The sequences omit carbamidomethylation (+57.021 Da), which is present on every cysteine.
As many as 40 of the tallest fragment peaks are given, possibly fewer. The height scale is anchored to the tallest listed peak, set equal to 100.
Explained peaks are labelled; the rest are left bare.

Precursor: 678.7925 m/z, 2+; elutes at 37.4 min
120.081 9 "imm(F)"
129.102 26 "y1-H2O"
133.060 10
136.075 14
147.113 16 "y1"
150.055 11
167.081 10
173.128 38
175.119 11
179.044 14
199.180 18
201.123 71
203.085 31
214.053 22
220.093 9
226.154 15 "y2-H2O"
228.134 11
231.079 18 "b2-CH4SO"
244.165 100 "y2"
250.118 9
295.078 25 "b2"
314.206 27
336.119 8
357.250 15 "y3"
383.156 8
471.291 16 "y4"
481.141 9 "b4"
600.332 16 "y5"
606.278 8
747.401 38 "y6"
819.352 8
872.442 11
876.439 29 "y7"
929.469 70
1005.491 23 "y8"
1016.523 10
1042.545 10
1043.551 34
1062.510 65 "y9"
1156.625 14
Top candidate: M(+15.99)M(+15.99)GEEFENLPK (near certain, 99%)
Elemental formula: C57H89N13O21S2 | Theoretical neutral mass: 1355.5737 Da | Error: -2.4 ppm | Explained intensity: 46% | Bonds covered: 9 of 10 | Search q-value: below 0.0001 | Residues whose order the peaks leave open: none

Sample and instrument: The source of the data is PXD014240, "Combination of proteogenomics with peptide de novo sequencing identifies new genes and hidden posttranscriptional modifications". The sample was sourced from Sordaria macrospora. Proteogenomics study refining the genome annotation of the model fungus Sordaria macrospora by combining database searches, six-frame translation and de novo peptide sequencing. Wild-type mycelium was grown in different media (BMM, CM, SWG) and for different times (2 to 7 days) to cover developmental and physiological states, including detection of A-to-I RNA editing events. Sample details: strain: R19027 (wild type); genotype: wild type; genome: PRJNA391581; material: mycelium; time: 7 days; medium: BMM liquid medium; method: trypsin digestion, pH 8. Digestion: trypsin.